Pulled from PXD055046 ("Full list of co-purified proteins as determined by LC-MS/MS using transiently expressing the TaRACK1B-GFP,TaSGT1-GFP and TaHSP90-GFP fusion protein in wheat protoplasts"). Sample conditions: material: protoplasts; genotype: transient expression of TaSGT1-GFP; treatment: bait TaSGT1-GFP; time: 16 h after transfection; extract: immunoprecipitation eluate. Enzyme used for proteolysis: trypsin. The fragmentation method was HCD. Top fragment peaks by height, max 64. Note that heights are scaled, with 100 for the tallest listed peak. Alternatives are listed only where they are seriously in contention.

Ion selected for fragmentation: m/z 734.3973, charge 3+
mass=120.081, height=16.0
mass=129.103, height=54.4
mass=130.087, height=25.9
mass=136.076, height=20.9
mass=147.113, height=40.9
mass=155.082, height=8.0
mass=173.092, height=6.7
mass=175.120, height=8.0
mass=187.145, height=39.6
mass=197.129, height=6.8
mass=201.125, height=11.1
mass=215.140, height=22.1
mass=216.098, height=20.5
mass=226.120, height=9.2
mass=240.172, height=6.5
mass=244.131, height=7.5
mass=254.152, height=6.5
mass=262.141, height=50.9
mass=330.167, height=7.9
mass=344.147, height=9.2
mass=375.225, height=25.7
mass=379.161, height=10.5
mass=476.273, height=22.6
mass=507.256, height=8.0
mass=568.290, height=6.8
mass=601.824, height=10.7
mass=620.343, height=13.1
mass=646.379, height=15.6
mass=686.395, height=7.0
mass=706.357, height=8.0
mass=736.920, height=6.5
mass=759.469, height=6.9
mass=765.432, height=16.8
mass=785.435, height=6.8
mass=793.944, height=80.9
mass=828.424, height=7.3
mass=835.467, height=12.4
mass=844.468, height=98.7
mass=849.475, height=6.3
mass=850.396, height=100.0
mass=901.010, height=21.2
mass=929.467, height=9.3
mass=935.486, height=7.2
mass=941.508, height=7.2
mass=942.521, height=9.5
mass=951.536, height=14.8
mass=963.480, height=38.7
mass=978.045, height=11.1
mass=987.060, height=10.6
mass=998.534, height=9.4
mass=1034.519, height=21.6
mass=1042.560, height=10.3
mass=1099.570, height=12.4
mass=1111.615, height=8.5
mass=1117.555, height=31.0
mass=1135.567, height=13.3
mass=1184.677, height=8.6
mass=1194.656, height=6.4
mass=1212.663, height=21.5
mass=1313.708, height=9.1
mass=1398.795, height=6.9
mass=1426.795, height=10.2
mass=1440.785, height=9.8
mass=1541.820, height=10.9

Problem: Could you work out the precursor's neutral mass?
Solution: Multiplying (m/z − 1.00728) by 3 gives a neutral mass of 2200.170 Da.

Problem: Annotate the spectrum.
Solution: 147.113 y1, 262.141 y2, 375.225 y3, 686.395 y12²⁺, 736.920 y13²⁺, 765.432 y14²⁺, 793.944 y15²⁺, 844.468 y16²⁺, 901.010 y17²⁺, 951.536 y18²⁺, 987.060 y19²⁺, 785.435 b15²⁺, 129.103 y1-H2O, 130.087 y1-NH3, 244.131 y2-H2O, 835.467 y16-H2O²⁺, 942.521 y18-H2O²⁺, 978.045 y19-H2O²⁺, 201.125 a2, 155.082 internal-AT-H2O, 173.092 internal-AT, 187.145 internal-TL-CO, 197.129 internal-TL-H2O, 215.140 internal-TL, 216.098 internal-TGG

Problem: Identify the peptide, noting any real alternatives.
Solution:
- DIATLTGGTVIREEIGLSLDK - 0.90

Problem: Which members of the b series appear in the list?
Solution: b15.